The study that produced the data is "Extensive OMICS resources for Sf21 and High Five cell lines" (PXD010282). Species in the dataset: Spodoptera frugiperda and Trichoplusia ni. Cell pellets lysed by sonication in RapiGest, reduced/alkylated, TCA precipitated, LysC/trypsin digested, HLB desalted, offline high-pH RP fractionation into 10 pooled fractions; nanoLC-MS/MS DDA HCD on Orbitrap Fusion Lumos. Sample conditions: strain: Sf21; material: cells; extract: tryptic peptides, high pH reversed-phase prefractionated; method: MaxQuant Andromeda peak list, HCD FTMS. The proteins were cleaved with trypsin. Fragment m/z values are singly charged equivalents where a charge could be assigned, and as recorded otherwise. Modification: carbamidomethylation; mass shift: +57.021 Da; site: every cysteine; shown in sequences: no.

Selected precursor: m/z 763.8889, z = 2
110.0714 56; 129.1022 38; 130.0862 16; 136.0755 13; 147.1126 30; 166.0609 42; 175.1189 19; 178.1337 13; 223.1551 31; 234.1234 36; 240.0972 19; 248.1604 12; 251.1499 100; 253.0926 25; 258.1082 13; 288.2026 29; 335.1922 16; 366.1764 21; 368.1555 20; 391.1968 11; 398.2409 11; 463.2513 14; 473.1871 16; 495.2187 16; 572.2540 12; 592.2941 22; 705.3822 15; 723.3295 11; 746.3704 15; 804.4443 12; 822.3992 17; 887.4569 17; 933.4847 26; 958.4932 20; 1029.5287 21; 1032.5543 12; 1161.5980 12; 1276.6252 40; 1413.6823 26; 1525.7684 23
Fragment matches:
| m/z | ion |
|---|---|
| 147.1126 | y1 |
| 248.1604 | y2 |
| 335.1922 | y3 |
| 463.2513 | y4 |
| 592.2941 | y5 |
| 705.3822 | y6 |
| 804.4443 | y7 |
| 933.4847 | y8 |
| 1032.5543 | y9 |
| 1161.5980 | y10 |
| 1276.6252 | y11 |
| 1413.6823 | y12 |
| 251.1499 | b2 |
| 366.1764 | b3 |
| 495.2187 | b4 |
| 723.3295 | b6 |
| 822.3992 | b7 |
| 129.1022 | y1-H2O |
| 130.0862 | y1-NH3 |
| 223.1551 | a2 |
| 240.0972 | internal EQ-H2O |
| 253.0926 | internal HD |
| 258.1082 | internal EQ |
| 473.1871 | internal DEVE |
| 110.0714 | H immonium |
Putative peptide: LHDEVEVIEQSTK
Est. probability: 0.99
Other possibilities: none
Molecular formula: C65H107N17O25; Monoisotopic mass: 1525.7624 Da; Error: +0.6 ppm; Backbone bonds with an ion: 12 of 12; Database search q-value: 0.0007; Protein match: Exosome RNA helicase MTR4 (LOC126911517, A0A2H1V9T2); Position in protein: 47-59; Measured neutral mass: 1525.763 Da